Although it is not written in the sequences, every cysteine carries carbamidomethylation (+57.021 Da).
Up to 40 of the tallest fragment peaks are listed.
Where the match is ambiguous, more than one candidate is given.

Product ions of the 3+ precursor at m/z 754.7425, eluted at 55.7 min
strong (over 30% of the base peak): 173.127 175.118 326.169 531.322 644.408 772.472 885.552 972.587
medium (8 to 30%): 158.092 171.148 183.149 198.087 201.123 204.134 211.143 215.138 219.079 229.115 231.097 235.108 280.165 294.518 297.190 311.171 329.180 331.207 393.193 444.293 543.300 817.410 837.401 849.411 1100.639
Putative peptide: VVKPLDYEAM(+15.99)QSLQLSIGVR
Posterior probability: 90%
Theoretical neutral mass: 2261.2090 Da | Precursor error: -1.5 ppm | Organism: Homo sapiens | Precursor neutral mass: 2261.206 Da | Order not shown by the fragments: V1-M10, G18-V19
Assignments: 158.09 (y1-NH3), 171.15 (a2), 173.13 (int SL-CO), 175.12 (y1), 183.15 (int PL-CO), 201.12 (int SL), 204.13 (b4-NH3^2), 211.14 (int PL), 219.08 (int AM(+15.99)), 311.17 (int QSL-H2O), 326.17 (int PLD), 329.18 (int QSL), 331.21 (y3), 444.29 (y4), 531.32 (y5), 644.41 (y6), 772.47 (y7), 885.55 (y8), 972.59 (y9), 1100.64 (y10)

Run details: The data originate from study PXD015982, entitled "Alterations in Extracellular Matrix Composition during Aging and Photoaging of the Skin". Sample organism: Homo sapiens. Recorded for this sample: material: skin, forearm (sun-exposed). The peptides come from proteins digested with trypsin. Instrument | LTQ Orbitrap Velos.